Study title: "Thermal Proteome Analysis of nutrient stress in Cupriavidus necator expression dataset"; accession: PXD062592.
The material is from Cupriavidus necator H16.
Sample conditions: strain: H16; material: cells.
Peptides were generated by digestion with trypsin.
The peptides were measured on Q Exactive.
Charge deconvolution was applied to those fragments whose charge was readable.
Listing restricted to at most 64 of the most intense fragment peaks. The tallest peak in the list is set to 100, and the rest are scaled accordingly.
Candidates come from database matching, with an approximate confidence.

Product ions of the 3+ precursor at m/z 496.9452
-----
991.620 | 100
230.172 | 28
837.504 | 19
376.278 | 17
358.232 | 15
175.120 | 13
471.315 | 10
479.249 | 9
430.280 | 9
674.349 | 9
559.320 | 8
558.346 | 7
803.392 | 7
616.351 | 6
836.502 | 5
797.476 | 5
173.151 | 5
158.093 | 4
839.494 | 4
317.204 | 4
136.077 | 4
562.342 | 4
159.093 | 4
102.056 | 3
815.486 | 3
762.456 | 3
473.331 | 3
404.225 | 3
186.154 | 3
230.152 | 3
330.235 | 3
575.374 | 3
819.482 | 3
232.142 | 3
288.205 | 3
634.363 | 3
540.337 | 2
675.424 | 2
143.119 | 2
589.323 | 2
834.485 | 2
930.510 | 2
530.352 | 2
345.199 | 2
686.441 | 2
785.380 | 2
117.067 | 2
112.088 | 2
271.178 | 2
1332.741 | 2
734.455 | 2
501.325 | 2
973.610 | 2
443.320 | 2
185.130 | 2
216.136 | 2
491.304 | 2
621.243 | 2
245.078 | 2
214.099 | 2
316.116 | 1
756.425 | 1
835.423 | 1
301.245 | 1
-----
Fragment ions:
175.12,y1
288.21,y2
430.28,y4
559.32,y5
674.35,y6
803.39,y7
686.44,b4
815.49,b5
930.51,b6
158.09,y1-NH3
271.18,y2-NH3
785.38,y7-H2O
797.48,b5-H2O
102.06,imm E
112.09,imm R-NH3
230.17,tag ion
Sequence: QLSK[TMT6plex]EDEAALR (firm)
Chemical formula: C60[13C]4H110N17[15N]O22 | Share of listed intensity explained: 26% | Cleavages seen: 6 of 10 | Source protein: ATP synthase subunit alpha (atpA, Q0K5M5) | Neutral mass: 1487.814 Da